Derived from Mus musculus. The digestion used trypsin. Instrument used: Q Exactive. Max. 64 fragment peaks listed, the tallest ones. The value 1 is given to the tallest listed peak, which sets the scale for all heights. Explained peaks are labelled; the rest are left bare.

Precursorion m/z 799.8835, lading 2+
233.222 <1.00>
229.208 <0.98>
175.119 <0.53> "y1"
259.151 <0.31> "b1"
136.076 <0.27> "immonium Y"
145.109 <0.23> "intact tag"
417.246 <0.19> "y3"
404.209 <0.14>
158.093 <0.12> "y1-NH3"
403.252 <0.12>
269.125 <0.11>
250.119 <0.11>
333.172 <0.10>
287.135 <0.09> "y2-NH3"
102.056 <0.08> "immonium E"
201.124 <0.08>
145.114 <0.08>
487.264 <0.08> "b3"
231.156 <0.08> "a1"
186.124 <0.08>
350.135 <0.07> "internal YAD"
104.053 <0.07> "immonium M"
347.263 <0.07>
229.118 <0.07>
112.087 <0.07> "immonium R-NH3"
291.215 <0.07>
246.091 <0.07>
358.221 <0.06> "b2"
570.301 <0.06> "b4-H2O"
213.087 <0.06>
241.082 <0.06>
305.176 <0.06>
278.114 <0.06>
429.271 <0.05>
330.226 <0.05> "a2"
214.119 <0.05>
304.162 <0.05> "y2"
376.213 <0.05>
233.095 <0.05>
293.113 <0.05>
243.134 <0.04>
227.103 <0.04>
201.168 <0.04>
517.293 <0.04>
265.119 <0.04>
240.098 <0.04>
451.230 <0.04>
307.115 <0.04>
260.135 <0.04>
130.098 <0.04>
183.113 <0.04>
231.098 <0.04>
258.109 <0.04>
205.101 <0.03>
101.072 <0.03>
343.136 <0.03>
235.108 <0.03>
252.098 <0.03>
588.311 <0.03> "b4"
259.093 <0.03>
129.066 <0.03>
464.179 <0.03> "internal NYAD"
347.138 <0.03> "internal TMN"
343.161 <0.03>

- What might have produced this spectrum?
  [iTRAQ4plex]-NVETMNYADIER
Estimated probability: 99%

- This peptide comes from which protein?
  Dihydrolipoyllysine-residue succinyltransferase component of 2-oxoglutarate dehydrogenase complex, mitochondrial (Dlst, Q9D2G2), residues 335 to 346.